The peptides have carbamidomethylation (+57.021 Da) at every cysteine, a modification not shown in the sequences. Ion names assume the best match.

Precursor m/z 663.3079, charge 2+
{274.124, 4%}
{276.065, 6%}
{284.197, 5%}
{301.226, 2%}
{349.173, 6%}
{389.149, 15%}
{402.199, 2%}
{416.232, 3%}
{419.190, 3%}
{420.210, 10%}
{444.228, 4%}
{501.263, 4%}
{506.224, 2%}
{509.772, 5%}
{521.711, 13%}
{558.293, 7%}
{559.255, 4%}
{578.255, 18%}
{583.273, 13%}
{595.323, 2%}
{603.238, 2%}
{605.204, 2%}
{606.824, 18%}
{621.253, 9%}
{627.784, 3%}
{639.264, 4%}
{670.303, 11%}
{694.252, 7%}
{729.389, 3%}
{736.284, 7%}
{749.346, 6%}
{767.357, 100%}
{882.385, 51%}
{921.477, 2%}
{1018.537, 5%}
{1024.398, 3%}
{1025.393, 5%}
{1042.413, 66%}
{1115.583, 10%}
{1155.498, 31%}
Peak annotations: y(3)+ (349.17), y(4)+ (420.21), y(5)+ (583.27), y(6)+ (670.30), y(7)+ (767.36), y(8)+ (882.39), y(9)+ (1042.41), y(9)++ (521.71), y(10)+ (1155.50), y(10)++ (578.26), y(11)++ (627.78), b(3)+ (284.20), b(4)+ (444.23), b(5)+ (559.26), y(4)-H2O+ (402.20), y(7)-H2O+ (749.35), y(9)-H2O+ (1024.40), y(9)-NH3+ (1025.39), a(4)+ (416.23), internal-IC (274.12), internal-CD (276.07), internal-ICD (389.15), internal-PSYA (419.19), internal-PSYAS (506.22), internal-PSYASD (621.25)
Best candidate: AVICDPSYASDK (0.99)
Mods: only the fixed ones | Chemical formula: C56H88N14O21S | Precursor mass error: +3.3 ppm | Share of listed intensity explained: 83% | Bonds covered: 9 of 11 | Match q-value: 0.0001 | Observed mass: 1324.601 Da

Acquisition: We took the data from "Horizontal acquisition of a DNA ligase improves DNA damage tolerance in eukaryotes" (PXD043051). Taxonomy: Adineta vaga. Digestion: trypsin. Tandem mass spectra were obtained on timsTOF Pro.